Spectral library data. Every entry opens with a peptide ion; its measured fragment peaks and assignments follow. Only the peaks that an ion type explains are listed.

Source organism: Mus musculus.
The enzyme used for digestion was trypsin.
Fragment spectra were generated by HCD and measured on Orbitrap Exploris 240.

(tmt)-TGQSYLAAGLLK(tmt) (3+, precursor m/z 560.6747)
[
{376.275, 100} "y1"
{136.076, 86} "Imm-Y"
{766.392, 76} "b5"
{489.359, 59} "y2"
{230.170, 57} "tag ion"
{603.328, 47} "b4"
{659.464, 38} "y4"
{585.319, 25} "b4-H2O"
{879.477, 23} "b6"
{730.501, 17} "y5"
{738.397, 16} "a5"
{516.297, 14} "b3"
{1078.571, 12} "b9"
{801.539, 11} "y6"
{602.443, 11} "y3"
{950.514, 10} "b7"
{748.383, 9} "b5-H2O"
]
Match probability: 0.99

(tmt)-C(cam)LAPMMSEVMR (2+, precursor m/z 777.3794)
[
{230.170, 100} "tag ion"
{574.322, 99} "b3"
{390.201, 87} "b1"
{980.437, 83} "y8"
{175.119, 82} "y1"
{503.285, 58} "b2"
{802.415, 54} "b5"
{1051.473, 46} "y9"
{1164.558, 40} "y10"
{362.206, 36} "a1"
{1149.531, 33} "b8"
{405.228, 22} "y3"
{475.290, 21} "a2"
{289.133, 18} "y2-NH3"
{933.452, 16} "b6"
{576.215, 16} "PMMSE internal"
{158.092, 15} "y1-NH3"
{546.327, 14} "a3"
{1020.488, 12} "b7"
{675.283, 12} "PMMSEV internal"
{229.101, 11} "PM internal"
{1121.537, 10} "a8"
{1002.477, 10} "b7-H2O"
]
Match probability: 0.99

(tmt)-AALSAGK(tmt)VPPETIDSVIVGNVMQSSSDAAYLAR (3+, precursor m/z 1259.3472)
[
{578.875, 100} "b8^2+"
{1156.745, 88} "b8"
{949.046, 85} "b15^2+ 13C"
{529.341, 69} "b7^2+"
{905.530, 67} "b14^2+ 13C"
{664.376, 64} "y6"
{1057.676, 60} "b7"
{948.544, 57} "b15^2+"
{998.576, 56} "b16^2+ 13C"
{905.029, 54} "b14^2+"
{1570.733, 54} "y15 13C"
{230.170, 47} "tag ion"
{1569.730, 39} "y15"
{1055.122, 39} "b17^2+ 13C"
{989.575, 37} "b16-H2O^2+ 13C"
{1300.600, 37} "y12 13C"
{1299.599, 35} "y12"
{1669.802, 32} "y16 13C"
{998.079, 30} "b16^2+"
{372.244, 28} "b2"
{790.973, 28} "b12^2+"
{1040.499, 27} "y10"
{740.448, 25} "b11^2+"
{939.540, 24} "b15-H2O^2+"
{485.328, 23} "b3"
{653.313, 23} "PPETID internal"
{1668.798, 22} "y16"
{175.119, 22} "y1"
{301.207, 21} "b1"
{989.073, 20} "b16-H2O^2+"
{1054.621, 20} "b17^2+"
{572.359, 17} "b4"
{1168.558, 16} "y11"
{1128.749, 15} "a8"
]
Match probability: 0.99

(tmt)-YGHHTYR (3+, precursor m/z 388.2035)
[
{110.071, 100} "Imm-H"
{175.119, 57} "y1"
{230.169, 24} "tag ion"
{450.255, 23} "b2"
{439.230, 22} "y3"
{112.087, 12} "Imm-R-NH3"
{158.092, 12} "y1-NH3"
{587.311, 12} "b3"
{288.648, 10} "y4^2+"
{279.643, 10} "y4-H2O^2+"
{559.319, 9} "a3"
{393.234, 7} "b1"
{136.076, 7} "Imm-Y"
{576.289, 7} "y4"
]
Match probability: 0.99